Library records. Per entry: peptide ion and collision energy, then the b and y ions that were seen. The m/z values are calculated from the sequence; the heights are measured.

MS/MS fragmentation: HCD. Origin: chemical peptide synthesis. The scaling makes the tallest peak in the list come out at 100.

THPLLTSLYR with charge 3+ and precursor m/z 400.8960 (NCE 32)
-----
    239.114,100% [b2+]
    538.298,85% [y4+]
    338.182,69% [y2+]
    449.251,53% [b4+]
    451.266,51% [y3+]
    175.119,42% [y1+]
    639.346,37% [y5+]
    562.335,20% [b5+]
    336.167,19% [b3+]
    752.430,4% [y6+]
    320.177,2% [y5++]
-----

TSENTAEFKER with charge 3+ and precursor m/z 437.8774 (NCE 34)
-----
    708.367,100% [y5+]
    779.405,95% [y6+]
    579.325,93% [y4+]
    189.087,66% [b2+]
    880.452,54% [y7+]
    432.257,42% [y3+]
    304.162,39% [y2+]
    175.119,39% [y1+]
    994.495,31% [y8+]
    390.206,28% [y6++]
    440.730,26% [y7++]
    497.751,23% [y8++]
    290.166,20% [y4++]
    605.789,17% [y10++]
    562.273,15% [y9++]
    354.687,5% [y5++]
    432.173,3% [b4+]
-----

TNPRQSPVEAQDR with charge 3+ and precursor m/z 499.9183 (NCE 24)
-----
    641.829,100% [y11++]
    618.284,29% [y5+]
    216.098,22% [b2+]
    489.242,11% [y4+]
    407.706,10% [y7++]
    391.201,9% [b7++]
    440.735,8% [b8++]
    717.353,8% [y6+]
    418.204,8% [y3+]
    814.405,7% [y7+]
    684.342,7% [b6+]
    505.257,5% [b9++]
    175.119,3% [y1+]
-----

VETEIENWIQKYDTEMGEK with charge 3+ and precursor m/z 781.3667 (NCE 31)
-----
    229.118,100% [b2+]
    1057.491,69% [y17++]
    942.446,59% [y15++]
    147.113,49% [y1+]
    764.361,45% [y12++]
    972.398,37% [y8+]
    885.904,34% [y14++]
    821.383,28% [y13++]
    694.308,27% [y6+]
    464.217,24% [y4+]
    1228.551,24% [y10+]
    809.335,15% [y7+]
    1122.012,15% [y18++]
    333.177,10% [y3+]
-----

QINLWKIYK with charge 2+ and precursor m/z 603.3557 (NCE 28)
-----
    964.561,100% [y7+]
    737.434,52% [y5+]
    310.176,43% [y2+]
    551.355,28% [y4+]
    147.113,26% [y1+]
    850.519,21% [y6+]
    242.150,21% [b2+]
    423.260,21% [y3+]
    482.784,12% [y7++]
    1077.646,12% [y8+]
    1059.599,11% [b8+]
    896.535,10% [b7+]
    356.193,8% [b3+]
    469.277,7% [b4+]
    539.326,7% [y8++]
    425.763,5% [y6++]
-----

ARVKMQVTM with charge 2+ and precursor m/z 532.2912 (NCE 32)
-----
    251.106,100% [y2+]
    714.408,72% [b6+]
    813.476,51% [b7+]
    407.242,47% [b7++]
    150.058,45% [y1+]
    457.766,36% [b8++]
    455.309,26% [b4+]
    586.349,25% [b5+]
    357.708,19% [b6++]
    327.214,15% [b3+]
    228.146,12% [b2+]
    914.524,5% [b8+]
    350.174,4% [y3+]
    293.678,2% [b5++]
    737.368,2% [y6+]
    836.437,2% [y7+]
    478.233,2% [y4+]
-----

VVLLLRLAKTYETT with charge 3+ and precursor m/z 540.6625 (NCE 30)
-----
    711.422,100% [y12++]
    199.144,24% [b2+]
    760.956,21% [y13++]
    654.880,16% [y11++]
    120.066,10% [y1+]
    221.113,7% [y2+]
    598.338,6% [y10++]
    312.228,3% [b3+]
    742.362,2% [y6+]
    513.219,2% [y4+]
    878.619,1% [b8+]
    813.399,1% [y7+]
    350.156,1% [y3+]
    541.796,1% [y9++]
-----

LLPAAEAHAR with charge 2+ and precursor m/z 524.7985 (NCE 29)
-----
    411.714,100% [y8++]
    822.422,34% [y8+]
    654.332,16% [y6+]
    725.369,12% [y7+]
    583.295,6% [y5+]
    454.252,5% [y4+]
    363.188,4% [y7++]
    227.175,4% [b2+]
    327.670,4% [y6++]
    175.119,3% [y1+]
    383.215,3% [y3+]
    468.257,1% [y9++]
-----

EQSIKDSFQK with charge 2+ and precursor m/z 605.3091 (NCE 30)
-----
    952.510,100% [y8+]
    147.113,88% [y1+]
    752.394,74% [y6+]
    509.272,56% [y4+]
    476.759,50% [y8++]
    624.299,50% [y5+]
    258.108,49% [b2+]
    540.788,45% [y9++]
    701.346,44% [b6+]
    865.478,32% [y7+]
    345.140,32% [b3+]
    275.171,28% [y2+]
    1063.505,19% [b9+]
    458.225,9% [b4+]
-----

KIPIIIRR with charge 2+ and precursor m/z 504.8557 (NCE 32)
-----
    384.266,100% [y6++]
    767.525,24% [y6+]
    175.119,12% [y1+]
    440.808,6% [y7++]
    557.388,4% [y4+]
    242.186,3% [b2+]
    834.592,2% [b7+]
    670.472,2% [y5+]
    444.304,2% [y3+]
    880.609,1% [y7+]
    279.198,1% [y4++]
    335.740,1% [y5++]
    331.220,1% [y2+]
    565.407,1% [b5+]
    339.239,1% [b3+]
-----

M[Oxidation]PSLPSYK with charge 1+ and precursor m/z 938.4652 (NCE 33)
-----
    494.261,100% [y4+]
    245.095,19% [b2+]
    310.176,12% [y2+]
    607.345,10% [y5+]
    332.127,8% [b3+]
    397.208,7% [y3+]
    791.430,7% [y7+]
    694.377,6% [y6+]
    445.212,5% [b4+]
    147.113,3% [y1+]
    792.360,1% [b7+]
-----

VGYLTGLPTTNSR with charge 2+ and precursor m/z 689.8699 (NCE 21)
-----
    675.342,100% [y6+]
    704.398,40% [b7+]
    845.448,38% [y8+]
    946.495,37% [y9+]
    320.160,16% [b3+]
    433.245,11% [b4+]
    534.292,11% [b5+]
    788.426,9% [y7+]
    591.314,9% [b6+]
    1059.579,7% [y10+]
    530.293,6% [y10++]
    611.825,5% [y11++]
    640.336,2% [y12++]
    376.194,2% [y3+]
    477.242,2% [y4+]
    578.289,1% [y5+]
    262.151,1% [y2+]
    473.751,1% [y9++]
    801.451,1% [b8+]
    1117.589,1% [b11+]
    175.119,1% [y1+]
    1279.664,1% [y12+]
    1204.621,1% [b12+]
    1222.643,1% [y11+]
    157.097,1% [b2+]
    902.498,1% [b9+]
-----

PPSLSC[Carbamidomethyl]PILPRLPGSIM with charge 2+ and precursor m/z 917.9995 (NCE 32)
-----
    1193.708,100% [y11+]
    870.487,85% [y8+]
    869.473,37% [y16++]
    1353.738,32% [y12+]
    1440.770,31% [y13+]
    965.512,29% [b9+]
    395.229,29% [b4+]
    504.249,28% [y5+]
    282.145,26% [b3+]
    983.571,26% [y9+]
    642.292,24% [b6+]
    482.261,18% [b5+]
    843.474,8% [b16++]
    609.837,7% [b11++]
    1640.886,6% [y15+]
    195.113,6% [b2+]
    786.932,5% [b15++]
    677.373,5% [y12++]
    666.379,5% [b12++]
-----

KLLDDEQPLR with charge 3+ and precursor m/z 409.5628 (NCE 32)
-----
    385.256,100% [y3+]
    175.119,50% [y1+]
    585.324,24% [b5+]
    288.203,18% [y2+]
    193.132,13% [y3++]
    470.297,10% [b4+]
    355.270,10% [b3+]
    513.314,9% [y4+]
    714.367,9% [b6+]
    242.186,5% [b2+]
    642.357,3% [y5+]
-----